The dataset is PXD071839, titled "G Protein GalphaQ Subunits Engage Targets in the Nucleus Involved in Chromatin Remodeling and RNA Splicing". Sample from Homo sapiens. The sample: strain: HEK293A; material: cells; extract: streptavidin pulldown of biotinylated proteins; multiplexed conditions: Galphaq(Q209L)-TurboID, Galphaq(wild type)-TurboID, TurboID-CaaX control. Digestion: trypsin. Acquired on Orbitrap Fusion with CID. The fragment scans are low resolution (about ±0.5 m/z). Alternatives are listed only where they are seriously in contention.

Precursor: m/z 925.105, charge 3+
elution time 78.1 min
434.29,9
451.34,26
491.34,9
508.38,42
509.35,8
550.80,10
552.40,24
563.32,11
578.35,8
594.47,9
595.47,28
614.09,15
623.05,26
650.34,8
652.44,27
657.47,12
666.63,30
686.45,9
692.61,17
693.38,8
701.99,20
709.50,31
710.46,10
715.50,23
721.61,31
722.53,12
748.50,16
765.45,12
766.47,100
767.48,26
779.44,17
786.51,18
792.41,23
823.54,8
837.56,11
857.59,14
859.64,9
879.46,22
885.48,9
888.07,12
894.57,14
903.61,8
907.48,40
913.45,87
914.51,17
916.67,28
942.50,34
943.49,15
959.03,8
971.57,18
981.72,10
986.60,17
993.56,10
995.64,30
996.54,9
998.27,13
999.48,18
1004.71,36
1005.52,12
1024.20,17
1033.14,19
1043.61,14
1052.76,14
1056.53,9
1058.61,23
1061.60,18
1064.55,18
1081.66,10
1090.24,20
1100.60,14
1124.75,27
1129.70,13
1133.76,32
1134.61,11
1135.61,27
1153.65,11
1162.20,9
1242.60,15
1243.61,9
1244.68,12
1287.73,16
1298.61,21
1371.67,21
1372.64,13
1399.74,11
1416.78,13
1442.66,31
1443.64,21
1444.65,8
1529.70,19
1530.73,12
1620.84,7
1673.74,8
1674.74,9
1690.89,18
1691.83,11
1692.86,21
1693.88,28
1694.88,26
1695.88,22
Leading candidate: (+304.21)-GESGGSYGGGEEASGSGGGYGGGSGK(+304.21)
Assignment confidence: 99%
Formula: C101[13C]14H175N29[15N]4O46 | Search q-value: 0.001 | Protein: Keratin, type I cytoskeletal 9 (KRT9, P35527) | Position in protein: 594-619 | Observed mass: 2772.293 Da | Termini: one end was not made by the enzyme
Peak identities:
434.29 y1-NH3+
451.34 y1+
491.34 b2+
508.38 y2+
509.35 y2+ isotope
550.80 y10++
578.35 b3+
594.47 y11++
595.47 y3+
623.05 y12++
652.44 y4+
666.63 y13++
701.99 y14++
709.50 y5+
710.46 y5+ isotope
721.61 b13++
748.50 y6-H2O+
765.45 b14++
766.47 y6+
767.48 y6+ isotope
779.44 b6+
837.56 b16++
859.64 y17++
888.07 y18++
894.57 b18++
907.48 y19-H2O++
916.67 y19++
942.50 b7+
943.49 b7+ isotope
986.60 y8+
995.64 b20-H2O++
998.27 y20++
999.48 b8+
1004.71 b20++
1043.61 y9+
1056.53 b9+
1100.60 y10+
1133.76 b24++
1162.20 b25++
1242.60 b11+
1243.61 b11+ isotope
1244.68 y12+
1371.67 b12+
1372.64 b12+ isotope
1442.66 b13+
1443.64 b13+ isotope
1529.70 b14+
1530.73 b14+ isotope
1673.74 b16+
1674.74 b16+ isotope